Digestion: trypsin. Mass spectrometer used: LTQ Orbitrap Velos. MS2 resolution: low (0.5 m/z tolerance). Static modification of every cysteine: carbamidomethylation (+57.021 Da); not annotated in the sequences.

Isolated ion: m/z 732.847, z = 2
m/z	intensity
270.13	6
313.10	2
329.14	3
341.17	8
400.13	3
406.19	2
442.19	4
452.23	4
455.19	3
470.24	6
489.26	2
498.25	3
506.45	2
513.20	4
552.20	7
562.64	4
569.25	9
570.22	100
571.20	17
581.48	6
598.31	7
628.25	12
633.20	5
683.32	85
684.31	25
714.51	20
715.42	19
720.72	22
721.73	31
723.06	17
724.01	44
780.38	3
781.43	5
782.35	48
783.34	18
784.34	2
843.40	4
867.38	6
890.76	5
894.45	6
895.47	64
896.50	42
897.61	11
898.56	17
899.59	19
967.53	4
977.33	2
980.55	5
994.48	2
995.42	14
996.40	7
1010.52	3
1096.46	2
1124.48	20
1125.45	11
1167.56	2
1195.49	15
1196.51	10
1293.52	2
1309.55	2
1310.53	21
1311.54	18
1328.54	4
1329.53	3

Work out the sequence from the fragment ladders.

The neutral mass of the precursor (m/z 732.847, 2+) is 1463.679 Da.

y series read C-terminus first; origin at water plus a proton (19.018):
y2 270.13: +251.11 = tentatively H + N, order unknown
y3 341.17: +71.04 = A
y4 470.24: +129.07 = E
y5 598.31: +128.07 = K/Q
y7 782.35: +184.04 = tentatively A + L/I, or P + S, order unknown
y8 895.47: +113.12 = L/I
y9 1010.52: +115.05 = D
Final y -> MH+: 454.17 = a stretch that the mass alone does not identify

From a start of one proton (1.007), the b ions read from the N-terminal end:
b(n) 455.19: +454.18 = a stretch that the mass alone does not identify
b(n) 570.22: +115.03 = D
b(n) 683.32: +113.10 = L/I
b(n) 780.38: +97.06 = P
b(n) 867.38: +87.00 = S
b(n) 995.42: +128.04 = K/Q
b(n) 1124.48: +129.06 = E
b(n) 1195.49: +71.01 = A
b(n) 1310.53: +115.04 = D
Gap from the last b ion to MH+ - H2O: 136.15 = a stretch that the mass alone does not identify

These singly charged ions give only part of the sequence: [454.18]DLPS(K/Q)EAD[136.15]. Read L as L or I.

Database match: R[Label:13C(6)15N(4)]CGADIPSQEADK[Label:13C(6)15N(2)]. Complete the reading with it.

R[Label:13C(6)15N(4)]C[Carbamidomethyl]GA weighs 454.199, for the gap of 454.18.
K[Label:13C(6)15N(2)] weighs 136.109, for the gap of 136.15.
The whole peptide comes to 1463.679 Da, against 1463.679 measured.

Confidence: very high, 99%
Assignments: 570.22 = b5, 683.32 = b6, 895.47 = y8, 782.35 = y7, 724.01 = p-H2O^2+, 896.50 = y8 isotope, 684.31 = b6 isotope, 1310.53 = b12, 1124.48 = b10, 783.34 = y7 isotope, 1311.54 = b12 isotope, 571.20 = b5 isotope, 1195.49 = b11, 995.42 = b9, 1125.45 = b10 isotope, 1196.51 = b11 isotope, 341.17 = y3, 996.40 = b9 isotope, 552.20 = b5-H2O, 598.31 = y5, 867.38 = b8, 470.24 = y4, 270.13 = y2, 452.23 = y4-H2O, 967.53 = a9, 1010.52 = y9, 780.38 = b7, 455.19 = b4, 1167.56 = a11, 977.33 = b9-H2O, 1293.52 = b12-NH3, 1096.46 = a10